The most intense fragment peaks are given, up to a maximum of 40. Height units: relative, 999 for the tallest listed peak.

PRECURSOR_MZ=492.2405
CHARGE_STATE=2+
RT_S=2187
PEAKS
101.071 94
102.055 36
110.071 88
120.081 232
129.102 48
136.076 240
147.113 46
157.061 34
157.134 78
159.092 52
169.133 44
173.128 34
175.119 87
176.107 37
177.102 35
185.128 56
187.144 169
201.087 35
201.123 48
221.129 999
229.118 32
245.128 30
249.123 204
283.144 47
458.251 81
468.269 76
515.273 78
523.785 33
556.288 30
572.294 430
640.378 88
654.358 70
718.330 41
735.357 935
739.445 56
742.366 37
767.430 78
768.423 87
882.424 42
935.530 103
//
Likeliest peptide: TFYGGPWR (prob. 0.99)
Modified residues: none; Molecular formula: C48H62N12O11; Calculated mass: 982.4661 Da; Precursor error: +0.4 ppm; Explained intensity: 67%; Backbone bonds with an ion: 6 of 7; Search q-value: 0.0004; Order not fixed by the main ion series: P6-W7
What each peak is:
175.119 y1
458.251 y3
515.273 y4
572.294 y5
735.357 y6
882.424 y7
249.123 b2
718.330 y6-NH3
221.129 a2
120.081 imm. F
136.076 imm. Y
159.092 imm. W

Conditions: The protease used was trypsin. The fragmentation method was HCD, and the measurements were made on Orbitrap Exploris 480.